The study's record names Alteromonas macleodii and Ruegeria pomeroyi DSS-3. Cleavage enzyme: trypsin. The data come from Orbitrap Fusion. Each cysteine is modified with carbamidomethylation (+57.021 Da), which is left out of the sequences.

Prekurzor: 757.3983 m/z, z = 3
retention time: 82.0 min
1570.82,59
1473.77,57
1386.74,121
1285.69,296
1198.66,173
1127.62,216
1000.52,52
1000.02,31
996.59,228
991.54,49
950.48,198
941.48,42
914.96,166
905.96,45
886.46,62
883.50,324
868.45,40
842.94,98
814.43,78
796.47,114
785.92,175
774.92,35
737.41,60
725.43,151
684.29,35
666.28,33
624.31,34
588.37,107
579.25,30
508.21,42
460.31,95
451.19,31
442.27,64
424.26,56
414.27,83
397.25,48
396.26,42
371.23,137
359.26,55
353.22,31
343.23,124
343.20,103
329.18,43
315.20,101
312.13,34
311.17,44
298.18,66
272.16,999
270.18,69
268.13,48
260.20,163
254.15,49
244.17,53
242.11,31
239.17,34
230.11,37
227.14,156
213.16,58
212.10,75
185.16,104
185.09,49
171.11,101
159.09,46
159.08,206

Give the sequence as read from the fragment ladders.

A precursor at m/z 757.3983 with charge 3+ means a neutral mass of 2269.173 Da.

Reading from the C-terminal end, the y series starts at water plus a proton (19.018):
y2 260.20: +241.18 = maybe K + L/I; order not shown
y3 359.26: +99.06 = V
y4 460.31: +101.05 = T
y5 588.37: +128.06 = Q
y6 725.43: +137.06 = H
y7 796.47: +71.04 = A
y8 883.50: +87.03 = S
y9 996.59: +113.09 = L/I
y10 1127.62: +131.03 = M
y11 1198.66: +71.04 = A
y12 1285.69: +87.03 = S
y13 1386.74: +101.05 = T
y14 1473.77: +87.03 = S
y15 1570.82: +97.05 = P
From the final y ion to the full peptide (MH+): 699.36 = a gap (residues unknown)

b series read N-terminus first; origin at a proton (1.007):
b2 159.08: +158.07 = maybe A + S, or G + T; order not shown
b3 272.16: +113.08 = L/I
b4 371.23: +99.07 = V
b5 442.27: +71.04 = A

b 442.27 plus y 1570.82 differs from the neutral mass plus two protons by 258.10 = a mass that would fit E + E

From these steps alone: [gap 158.07]LVA[gap 258.10]PSTSAMLSAHQTV[gap 241.18]. Each L may be isoleucine.

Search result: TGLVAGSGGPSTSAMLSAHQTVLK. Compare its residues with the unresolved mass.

TG weighs 158.069, for the gap of 158.07.
GSGG weighs 258.096, for the gap of 258.10.
LK weighs 241.179, for the gap of 241.18.
Its calculated mass is 2269.174 Da, and the precursor gives 2269.173.

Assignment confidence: secure
Fragment annotation:
- 260.20: y2+
- 359.26: y3+
- 460.31: y4+
- 588.37: y5+
- 725.43: y6+
- 796.47: y7+
- 883.50: y8+
- 996.59: y9+
- 1127.62: y10+
- 1198.66: y11+
- 1285.69: y12+
- 1386.74: y13+
- 1473.77: y14+
- 1570.82: y15+
- 785.92: y15++
- 814.43: y16++
- 842.94: y17++
- 914.96: y19++
- 950.48: y20++
- 1000.02: y21++
- 159.08: b2+
- 272.16: b3+
- 371.23: b4+
- 442.27: b5+
- 941.48: y20-H2O++
- 254.15: b3-H2O+
- 353.22: b4-H2O+
- 424.26: b5-H2O+
- 244.17: a3+
- 343.23: a4+
- 414.27: a5+
- 171.11: int. GL
- 185.09: int. PS
- 185.16: int. LV-CO
- 212.10: int. GGP
- 213.16: int. LV
- 230.11: int. QT
- 242.11: int. GPS
- 270.18: int. GLV
- 311.17: int. QTV-H2O
- 329.18: int. QTV
- 1000.52: y21++ isotope